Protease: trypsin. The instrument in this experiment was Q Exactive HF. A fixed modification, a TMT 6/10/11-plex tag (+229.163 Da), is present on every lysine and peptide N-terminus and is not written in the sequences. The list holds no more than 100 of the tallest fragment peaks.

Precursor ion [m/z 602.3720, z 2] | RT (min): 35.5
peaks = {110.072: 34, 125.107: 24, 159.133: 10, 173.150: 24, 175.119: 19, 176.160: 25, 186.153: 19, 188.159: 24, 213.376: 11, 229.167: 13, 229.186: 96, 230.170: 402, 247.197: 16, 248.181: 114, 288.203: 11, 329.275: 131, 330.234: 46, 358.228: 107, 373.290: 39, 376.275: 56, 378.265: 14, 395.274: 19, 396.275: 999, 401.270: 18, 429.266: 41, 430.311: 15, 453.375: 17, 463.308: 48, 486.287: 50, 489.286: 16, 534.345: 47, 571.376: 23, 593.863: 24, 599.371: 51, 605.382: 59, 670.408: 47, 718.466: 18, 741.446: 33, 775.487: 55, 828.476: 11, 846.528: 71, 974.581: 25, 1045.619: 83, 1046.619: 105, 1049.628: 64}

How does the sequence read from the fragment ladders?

A neutral mass of 1202.729 Da follows from the precursor at m/z 602.3720 with charge 2+.

y ladder (C-terminus first), start = water + proton (19.018):
y1 376.275: +357.257 = K(+229.16)
y2 463.308: +87.033 = S
y3 534.345: +71.037 = A
y4 605.382: +71.037 = A
y5 718.466: +113.084 = L/I
y6 775.487: +57.021 = G
y7 846.528: +71.041 = A
Final y -> MH+: 357.21 = Q with the terminal +229.16

Starting from a proton (1.007), the b series reads from the N-terminus:
b1 358.228: +357.221 = Q with the terminal +229.16
b2 429.266: +71.038 = A
b3 486.287: +57.021 = G
b4 599.371: +113.084 = L/I
b5 670.408: +71.037 = A
b6 741.446: +71.038 = A
b7 828.476: +87.030 = S
How far from the last b ion to MH+ minus water? 357.25 = K(+229.16)

The sequence assigned to this spectrum is QAGLAASK, and its computed mass is 1202.739 Da. Telling L from I takes more than these masses.

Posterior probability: 99%
Peak identities:
mz,ion
230.17,cleaved tag
330.23,a1
358.23,b1
376.28,y1
401.27,a2
429.27,b2
463.31,y2
486.29,b3
534.35,y3
571.38,a4
593.86,prec-NH3^2+
599.37,b4
605.38,y4
670.41,b5
718.47,y5
741.45,b6
775.49,y6
828.48,b7
846.53,y7